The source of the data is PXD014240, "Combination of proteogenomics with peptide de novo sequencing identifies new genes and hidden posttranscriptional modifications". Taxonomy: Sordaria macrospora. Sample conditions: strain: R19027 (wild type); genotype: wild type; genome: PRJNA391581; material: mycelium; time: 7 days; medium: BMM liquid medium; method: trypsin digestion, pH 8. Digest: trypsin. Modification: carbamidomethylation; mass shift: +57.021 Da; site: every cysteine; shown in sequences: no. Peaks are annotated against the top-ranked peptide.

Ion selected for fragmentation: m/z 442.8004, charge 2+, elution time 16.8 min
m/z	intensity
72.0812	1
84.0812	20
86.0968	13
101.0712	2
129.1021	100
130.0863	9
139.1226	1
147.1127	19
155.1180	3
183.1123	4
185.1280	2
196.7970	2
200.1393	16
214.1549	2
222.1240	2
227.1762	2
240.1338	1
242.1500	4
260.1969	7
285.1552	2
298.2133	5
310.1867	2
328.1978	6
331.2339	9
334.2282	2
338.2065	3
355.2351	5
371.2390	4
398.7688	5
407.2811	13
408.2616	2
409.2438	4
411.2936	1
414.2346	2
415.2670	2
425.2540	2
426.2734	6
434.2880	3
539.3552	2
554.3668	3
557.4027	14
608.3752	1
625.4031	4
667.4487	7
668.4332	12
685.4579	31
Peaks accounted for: 129.1021 (y(1)-H2O), 685.4579 (y(6)), 84.0812 (immonium K-NH3), 147.1127 (y(1)), 200.1393 (b(2)), 557.4027 (y(5)), 86.0968 (immonium L/I), 407.2811 (y(7)^2), 668.4332 (y(6)-NH3), 331.2339 (y(3)), 130.0863 (y(1)-NH3), 260.1969 (y(2)), 426.2734 (internal QLLA), 328.1978 (b(3)), 298.2133 (internal LLA), 398.7688 (y(7)-NH3^2), 355.2351 (internal QLL), 625.4031 (b(6)), 242.1500 (internal QL), 183.1123 (b(2)-NH3), 434.2880 (precursor-NH3^2), 554.3668 (b(5)), 101.0712 (immonium Q), 310.1867 (b(3)-H2O), 214.1549 (internal QL-CO), 227.1762 (internal LL), 185.1280 (internal LA), 411.2936 (internal LLAL), 608.3752 (b(6)-NH3)
Best hit: AKQLLALK
Estimated confidence: 99%
Chemical formula: C41H77N11O10; Error: +0.9 ppm; Share of listed intensity explained: 88%; Cleavages seen: 6 of 7; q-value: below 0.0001; Protein match: Septin-type G domain-containing protein (SMACR_07250, A0A8S8ZL70); Location: 298-305; Measured neutral mass: 883.586 Da